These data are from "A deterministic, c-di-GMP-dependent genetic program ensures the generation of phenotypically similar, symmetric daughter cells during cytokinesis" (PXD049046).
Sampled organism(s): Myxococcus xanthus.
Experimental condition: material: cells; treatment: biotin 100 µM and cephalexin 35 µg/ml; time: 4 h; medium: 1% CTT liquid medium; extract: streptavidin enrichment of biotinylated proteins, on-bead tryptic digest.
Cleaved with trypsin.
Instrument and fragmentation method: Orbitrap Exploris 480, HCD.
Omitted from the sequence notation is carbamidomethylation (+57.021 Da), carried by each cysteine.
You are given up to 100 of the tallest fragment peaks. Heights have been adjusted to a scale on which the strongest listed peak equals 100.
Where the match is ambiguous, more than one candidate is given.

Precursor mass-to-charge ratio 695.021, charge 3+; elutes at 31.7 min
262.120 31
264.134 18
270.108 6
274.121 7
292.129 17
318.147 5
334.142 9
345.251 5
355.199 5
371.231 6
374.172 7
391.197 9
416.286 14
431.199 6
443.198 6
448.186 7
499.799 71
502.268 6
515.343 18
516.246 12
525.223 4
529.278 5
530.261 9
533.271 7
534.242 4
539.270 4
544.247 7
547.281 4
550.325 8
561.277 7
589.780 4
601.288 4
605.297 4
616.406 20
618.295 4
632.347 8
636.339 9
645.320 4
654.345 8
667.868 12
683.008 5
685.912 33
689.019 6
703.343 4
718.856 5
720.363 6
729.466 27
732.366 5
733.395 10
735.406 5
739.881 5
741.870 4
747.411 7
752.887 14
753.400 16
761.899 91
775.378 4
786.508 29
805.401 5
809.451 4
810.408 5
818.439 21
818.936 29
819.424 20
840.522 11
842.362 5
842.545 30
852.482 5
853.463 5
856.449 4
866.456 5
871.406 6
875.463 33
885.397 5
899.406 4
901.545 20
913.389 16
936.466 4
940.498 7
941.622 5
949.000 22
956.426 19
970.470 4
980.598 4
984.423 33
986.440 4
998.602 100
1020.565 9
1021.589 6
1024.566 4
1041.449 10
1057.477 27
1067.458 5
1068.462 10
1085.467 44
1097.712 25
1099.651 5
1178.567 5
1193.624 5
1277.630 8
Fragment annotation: -
Candidates: unidentified
Precursor neutral mass: 2082.041 Da